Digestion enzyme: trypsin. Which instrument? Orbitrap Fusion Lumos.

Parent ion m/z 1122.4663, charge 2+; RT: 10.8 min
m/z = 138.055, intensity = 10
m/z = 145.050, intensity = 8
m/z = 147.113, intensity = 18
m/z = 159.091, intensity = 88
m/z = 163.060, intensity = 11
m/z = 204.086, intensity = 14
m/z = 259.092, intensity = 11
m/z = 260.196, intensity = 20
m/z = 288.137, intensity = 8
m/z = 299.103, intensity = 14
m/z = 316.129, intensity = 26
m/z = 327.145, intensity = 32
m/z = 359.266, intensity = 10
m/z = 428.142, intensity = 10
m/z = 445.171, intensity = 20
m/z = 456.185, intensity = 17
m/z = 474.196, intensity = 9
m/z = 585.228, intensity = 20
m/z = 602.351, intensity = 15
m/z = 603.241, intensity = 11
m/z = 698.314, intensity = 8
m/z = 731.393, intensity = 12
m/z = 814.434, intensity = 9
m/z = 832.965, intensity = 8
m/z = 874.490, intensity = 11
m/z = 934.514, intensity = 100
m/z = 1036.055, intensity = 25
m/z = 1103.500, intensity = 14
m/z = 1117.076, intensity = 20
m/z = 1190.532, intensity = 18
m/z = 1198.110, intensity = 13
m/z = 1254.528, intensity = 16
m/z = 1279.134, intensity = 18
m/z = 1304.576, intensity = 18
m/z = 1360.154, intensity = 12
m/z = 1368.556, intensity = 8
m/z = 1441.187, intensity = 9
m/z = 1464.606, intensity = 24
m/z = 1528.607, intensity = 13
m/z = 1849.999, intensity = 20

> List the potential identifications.
GTWEELC(+57.02)NSC(+57.02)EM(+15.99)ENEVLK [99%]

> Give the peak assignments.
y1 (147.113) | immonium W (159.091) | y2 (260.196) | b3-H2O (327.145) | y3 (359.266) | int. WEE (445.171) | b4-H2O (456.185) | b4 (474.196) | b5-H2O (585.228) | y5 (602.351) | b5 (603.241) | b6-H2O (698.314) | y6 (731.393) | y7-CH4SO (814.434) | y9-CH4SO (1103.500) | y10-CH4SO (1190.532) | y10 (1254.528) | y11-CH4SO (1304.576) | y12-CH4SO (1464.606) | y12 (1528.607)

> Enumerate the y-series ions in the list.
y1, y2, y3, y5, y6, y10 and y12.

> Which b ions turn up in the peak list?
b4 and b5.

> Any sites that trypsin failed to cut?
Missed sites: 0.